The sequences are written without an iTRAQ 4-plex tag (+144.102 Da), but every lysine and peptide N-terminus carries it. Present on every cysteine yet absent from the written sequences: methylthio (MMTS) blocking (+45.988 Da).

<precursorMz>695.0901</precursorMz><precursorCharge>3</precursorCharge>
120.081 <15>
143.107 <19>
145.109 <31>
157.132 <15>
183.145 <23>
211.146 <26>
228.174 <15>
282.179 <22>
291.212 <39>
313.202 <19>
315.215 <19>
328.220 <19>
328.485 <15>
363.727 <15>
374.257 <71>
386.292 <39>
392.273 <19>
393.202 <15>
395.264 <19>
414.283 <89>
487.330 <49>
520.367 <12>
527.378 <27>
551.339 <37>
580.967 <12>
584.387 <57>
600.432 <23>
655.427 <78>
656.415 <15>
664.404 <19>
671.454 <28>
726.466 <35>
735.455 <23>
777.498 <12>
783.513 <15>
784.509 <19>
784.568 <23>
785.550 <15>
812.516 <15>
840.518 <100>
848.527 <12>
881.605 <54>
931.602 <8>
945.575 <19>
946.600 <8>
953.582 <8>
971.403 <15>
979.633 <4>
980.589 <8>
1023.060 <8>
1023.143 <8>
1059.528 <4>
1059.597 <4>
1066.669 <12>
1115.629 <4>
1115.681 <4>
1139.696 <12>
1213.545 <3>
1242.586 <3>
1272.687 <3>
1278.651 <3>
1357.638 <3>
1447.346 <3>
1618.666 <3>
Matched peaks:
ion	m/z
intact tag	145.109
int PL	211.146
int PLA	282.179
y1+	291.212
b2+	315.215
a3+	386.292
int PLAL	395.264
b3+	414.283
y3+	551.339
b5+	584.387
b6+	655.427
y5-CH4SO+	671.454
b7+	726.466
y5+	735.455
a9+	812.516
b9+	840.518
y6+	848.527
y7+	945.575
b10+	953.582
y9-CH4SO+	1066.669
Call: VAVLGAAGGIGQPLALLM(ox)K
Estimated confidence: 99%
Mods: oxidation on M18 | Elemental formula: C89[13C]6H167N23[15N]2O24S | Precursor mass error: +0.3 ppm | Matched intensity: 51% | Bonds covered: 12 of 18 | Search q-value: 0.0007 | Protein: malate dehydrogenase (COLO4_17607, A0A1R3JCA1) | Location: 449-467 | Organism: Corchorus olitorius | Neutral mass: 2082.248 Da

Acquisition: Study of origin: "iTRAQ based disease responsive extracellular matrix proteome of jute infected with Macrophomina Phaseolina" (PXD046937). The sample is from Corchorus olitorius. Experimental condition: run type: fraction series; material: seedling extracellular matrix; extract: CaCl2-extracted cell wall proteins; itraq mix: uninfected control (114), Macrophomina phaseolina infected 24 h (115), 48 h (116), 96 h (117); fraction: SCX fraction 2. The proteins underwent trypsin digestion. These spectra were measured on TripleTOF 6600.